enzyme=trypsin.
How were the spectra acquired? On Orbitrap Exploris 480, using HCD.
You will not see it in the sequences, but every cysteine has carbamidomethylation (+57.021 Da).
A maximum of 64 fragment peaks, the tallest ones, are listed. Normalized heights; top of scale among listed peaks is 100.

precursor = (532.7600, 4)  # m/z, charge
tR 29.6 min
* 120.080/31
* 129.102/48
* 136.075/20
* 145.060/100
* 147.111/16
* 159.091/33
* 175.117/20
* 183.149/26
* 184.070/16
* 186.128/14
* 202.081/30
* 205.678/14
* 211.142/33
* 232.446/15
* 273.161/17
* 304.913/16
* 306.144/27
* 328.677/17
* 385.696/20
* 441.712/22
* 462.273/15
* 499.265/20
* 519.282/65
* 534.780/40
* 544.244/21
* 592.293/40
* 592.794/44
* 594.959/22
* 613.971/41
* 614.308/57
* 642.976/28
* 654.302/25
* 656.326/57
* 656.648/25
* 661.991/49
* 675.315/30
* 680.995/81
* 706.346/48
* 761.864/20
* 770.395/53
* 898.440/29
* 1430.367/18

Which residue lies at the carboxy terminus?
Arginine [R].

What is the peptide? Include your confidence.
SGGSGGWKDLDAVQNHGISSR (confidence 0.99)

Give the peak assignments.
| m/z | ion |
|---|---|
| 145.060 | b2 |
| 159.091 | Imm-W |
| 175.117 | y1 |
| 184.070 | b3-18 |
| 202.081 | b3 |
| 328.677 | y6^2 |
| 385.696 | y7^2 |
| 462.273 | y4 |
| 499.265 | y9^2 |
| 519.282 | y5 |
| 534.780 | y10^2 |
| 592.293 | y11^2 |
| 592.794 | y11^2 M+1 |
| 594.959 | y16^3 |
| 613.971 | y17^3 |
| 614.308 | y17^3 M+1 |
| 642.976 | y18^3 |
| 661.991 | y19^3 |
| 680.995 | y20^3 |
| 706.346 | y13^2 |
| 770.395 | y7 |
| 898.440 | y8 |

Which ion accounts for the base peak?
m/z 145.060 corresponds to b2, i.e. the first 2 residues (SG), charge 1+.

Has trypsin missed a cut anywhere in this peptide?
Number missed: 1, directly after K8.